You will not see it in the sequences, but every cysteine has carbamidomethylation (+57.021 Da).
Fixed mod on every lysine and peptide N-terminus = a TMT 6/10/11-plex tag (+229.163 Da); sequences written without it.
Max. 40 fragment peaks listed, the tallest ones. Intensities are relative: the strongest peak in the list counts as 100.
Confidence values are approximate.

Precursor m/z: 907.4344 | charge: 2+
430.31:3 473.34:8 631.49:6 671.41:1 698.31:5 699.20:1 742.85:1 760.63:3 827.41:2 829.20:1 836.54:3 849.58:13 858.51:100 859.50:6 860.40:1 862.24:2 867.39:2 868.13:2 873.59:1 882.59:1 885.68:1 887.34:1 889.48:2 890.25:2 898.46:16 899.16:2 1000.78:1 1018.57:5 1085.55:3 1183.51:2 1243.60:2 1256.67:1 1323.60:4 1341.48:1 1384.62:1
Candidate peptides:
* AEGAGT(+79.97)EEEGTPK (99%)
Modified residues: phosphorylation on T6
Elemental formula: C67[13C]8H123N16[15N]2O31P
Error: -0.3 ppm
Matched intensity: 77%
Bonds covered: 5 of 12
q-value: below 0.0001
From protein: Brain acid soluble protein 1 (Basp1, Q91XV3)
Species: Mus musculus
Neutral mass: 1812.854 Da
Residues whose order the peaks leave open: A1-E2, G3-T6, G10-T11, P12-K13
Matched peaks: y2 = 473.34, y4 = 631.49, y5 = 760.63, y7 = 1018.57, b2 = 430.31, b9 = 1183.51, b6-H3PO4 = 698.31, b7-H3PO4 = 827.41, b9-H3PO4 = 1085.55, b11-H3PO4 = 1243.60, b11-H2O = 1323.60, precursor-H3PO4 2+ = 858.51, precursor-H2O 2+ = 898.46, b6-H3PO4 isotope = 699.20

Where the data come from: Species: Mus musculus. Recorded for this sample: material: striatum; treatment: L-DOPA; extract: phosphopeptide enrichment (Fe-NTA). Digest: trypsin. Recorded with CID fragmentation (instrument: Orbitrap Fusion). Fragment masses are of low resolution, good to about 0.5 m/z.